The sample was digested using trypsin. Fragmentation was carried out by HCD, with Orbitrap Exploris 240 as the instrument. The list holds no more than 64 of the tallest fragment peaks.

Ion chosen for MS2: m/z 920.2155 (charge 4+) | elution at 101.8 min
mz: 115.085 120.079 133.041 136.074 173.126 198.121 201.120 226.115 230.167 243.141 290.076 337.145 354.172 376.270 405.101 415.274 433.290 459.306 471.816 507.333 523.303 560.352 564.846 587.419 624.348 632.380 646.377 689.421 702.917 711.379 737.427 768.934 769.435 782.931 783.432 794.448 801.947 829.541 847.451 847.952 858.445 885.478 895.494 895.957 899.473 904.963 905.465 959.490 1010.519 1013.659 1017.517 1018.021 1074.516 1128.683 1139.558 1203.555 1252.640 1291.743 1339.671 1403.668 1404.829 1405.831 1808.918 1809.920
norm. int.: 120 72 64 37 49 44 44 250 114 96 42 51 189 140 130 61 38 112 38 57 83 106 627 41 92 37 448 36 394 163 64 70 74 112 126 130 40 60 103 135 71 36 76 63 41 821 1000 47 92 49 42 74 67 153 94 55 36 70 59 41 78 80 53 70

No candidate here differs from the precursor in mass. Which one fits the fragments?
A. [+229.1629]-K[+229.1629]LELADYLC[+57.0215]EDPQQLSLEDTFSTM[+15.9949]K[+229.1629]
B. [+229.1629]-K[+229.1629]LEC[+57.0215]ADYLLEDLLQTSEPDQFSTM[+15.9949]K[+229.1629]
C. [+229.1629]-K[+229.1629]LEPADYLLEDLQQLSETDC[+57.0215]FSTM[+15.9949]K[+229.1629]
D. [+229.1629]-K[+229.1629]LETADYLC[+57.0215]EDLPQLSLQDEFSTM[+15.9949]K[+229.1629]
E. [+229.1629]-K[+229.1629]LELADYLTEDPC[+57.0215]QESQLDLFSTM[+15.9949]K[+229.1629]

Which one? A, [+229.1629]-K[+229.1629]LELADYLC[+57.0215]EDPQQLSLEDTFSTM[+15.9949]K[+229.1629].

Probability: 0.99
Ions assigned: imm. F = 120.079, imm. C(cam) = 133.041, imm. Y = 136.074, LS-28 internal = 173.126, PQ-28 internal = 198.121, LS internal = 201.120, PQ internal = 226.115, whole tag = 230.167, C[+57.0215]E internal = 290.076, PQQ internal = 354.172, y1 = 376.270, C[+57.0215]ED internal = 405.101, b3^2 = 415.274, y2-64 = 459.306, b4^2 = 471.816, b5^2 = 507.333, y2 = 523.303, y3-64 = 560.352, b6^2 = 564.846, b1 = 587.419, y3 = 624.348, b7^2 = 646.377, b8^2 = 702.917, y4 = 711.379, b9^2 = 782.931, b9^2 iso1 = 783.432, y5-64 = 794.448, b3 = 829.541, b10^2 = 847.451, b10^2 iso1 = 847.952, y5 = 858.445, y6-64 = 895.494, b11-18^2 = 895.957, b11^2 = 904.963, b11^2 iso1 = 905.465, y6 = 959.490, y7-64 = 1010.519, b5 = 1013.659, b13^2 = 1017.517, b13^2 iso1 = 1018.021, y7 = 1074.516, b6 = 1128.683, y8-64 = 1139.558, y8 = 1203.555, y9-64 = 1252.640, b7 = 1291.743, y10-64 = 1339.671, y10 = 1403.668, b8 = 1404.829, b8 iso1 = 1405.831, b11 = 1808.918, b11 iso1 = 1809.920